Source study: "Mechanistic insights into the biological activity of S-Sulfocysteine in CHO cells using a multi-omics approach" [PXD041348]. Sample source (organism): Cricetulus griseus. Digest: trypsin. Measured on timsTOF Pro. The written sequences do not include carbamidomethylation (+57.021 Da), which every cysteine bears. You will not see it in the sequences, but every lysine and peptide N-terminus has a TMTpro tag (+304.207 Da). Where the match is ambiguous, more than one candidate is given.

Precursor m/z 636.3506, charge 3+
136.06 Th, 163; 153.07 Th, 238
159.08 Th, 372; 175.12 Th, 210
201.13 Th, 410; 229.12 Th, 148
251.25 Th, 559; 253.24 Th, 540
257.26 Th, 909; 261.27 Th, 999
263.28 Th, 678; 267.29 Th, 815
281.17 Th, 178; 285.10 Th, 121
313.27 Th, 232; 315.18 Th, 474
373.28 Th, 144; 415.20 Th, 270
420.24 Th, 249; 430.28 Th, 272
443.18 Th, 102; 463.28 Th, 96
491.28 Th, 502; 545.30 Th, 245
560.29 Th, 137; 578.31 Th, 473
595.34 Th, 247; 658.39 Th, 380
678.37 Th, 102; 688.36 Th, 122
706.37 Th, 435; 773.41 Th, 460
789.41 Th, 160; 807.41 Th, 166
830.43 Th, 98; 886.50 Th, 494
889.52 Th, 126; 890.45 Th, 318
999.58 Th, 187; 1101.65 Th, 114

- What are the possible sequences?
  * DASQTTLLDLDALAR: 0.99

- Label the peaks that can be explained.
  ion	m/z
y1	175.12
y4	430.28
y5	545.30
y6	658.39
y7	773.41
y8	886.50
y9	999.58
b1	420.24
b2	491.28
b3	578.31
b4	706.37
b5	807.41
b3-H2O	560.29
b4-H2O	688.36
b5-H2O	789.41
b6-H2O	890.45
a2	463.28